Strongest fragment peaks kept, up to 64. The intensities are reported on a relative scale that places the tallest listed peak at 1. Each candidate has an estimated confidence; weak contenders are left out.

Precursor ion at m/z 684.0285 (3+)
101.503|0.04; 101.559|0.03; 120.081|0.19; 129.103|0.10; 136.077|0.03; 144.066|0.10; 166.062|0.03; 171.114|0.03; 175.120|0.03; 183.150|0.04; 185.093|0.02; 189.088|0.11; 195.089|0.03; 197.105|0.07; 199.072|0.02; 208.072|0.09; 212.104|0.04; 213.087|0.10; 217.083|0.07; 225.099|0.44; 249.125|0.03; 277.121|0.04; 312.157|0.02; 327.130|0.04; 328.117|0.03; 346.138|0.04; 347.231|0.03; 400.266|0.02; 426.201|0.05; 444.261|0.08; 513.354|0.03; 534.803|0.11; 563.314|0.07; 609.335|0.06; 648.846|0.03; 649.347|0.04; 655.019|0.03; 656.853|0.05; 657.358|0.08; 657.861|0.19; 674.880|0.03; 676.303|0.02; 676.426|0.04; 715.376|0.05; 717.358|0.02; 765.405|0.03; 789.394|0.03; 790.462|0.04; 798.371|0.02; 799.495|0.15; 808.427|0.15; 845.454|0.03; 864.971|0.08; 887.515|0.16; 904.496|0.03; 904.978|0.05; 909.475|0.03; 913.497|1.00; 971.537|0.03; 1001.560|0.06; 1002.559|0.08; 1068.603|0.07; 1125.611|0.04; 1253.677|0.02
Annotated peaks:
- y1 +R, 175.120
- y11(2+), 657.861
- y12(2+) +D, 715.376
- y14(2+) +SV, 808.427
- y15(2+) +L, 864.971
- y16(2+) +P, 913.497
- y16(3+), 609.335
- y17(3+) +H, 655.019
- b2 +SH, 225.099
- y11-NH3(2+), 649.347
- y16-H2O(2+), 904.496
- y16-NH3(2+), 904.978
- a2, 197.105
Peptide call: SHPLSVDGEVLQSIRQER 90%
Precursor mass error: +1.6 ppm; Share of listed intensity explained: 45%; Bonds covered: 7 of 17; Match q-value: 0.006; From protein: UPF0042 nucleotide-binding protein (SAMN02745219_00585, A0A1M6C3S6); Location: 105-122; Measured neutral mass: 2049.064 Da

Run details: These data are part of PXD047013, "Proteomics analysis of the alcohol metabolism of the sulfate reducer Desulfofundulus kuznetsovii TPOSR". The sample comes from Desulfofundulus sp. TPOSR. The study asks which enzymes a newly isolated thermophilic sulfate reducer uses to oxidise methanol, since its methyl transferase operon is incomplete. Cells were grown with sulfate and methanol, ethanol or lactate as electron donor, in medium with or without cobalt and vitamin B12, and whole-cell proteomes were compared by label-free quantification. Sample conditions: strain: TPOSR (DSM 110707); genome: GCF_011393055.1; material: cells; treatment: lactate (20 mM) as electron donor; time: mid-exponential phase. Digestion of the proteins employed trypsin. Measured on Orbitrap Exploris 480 (HCD).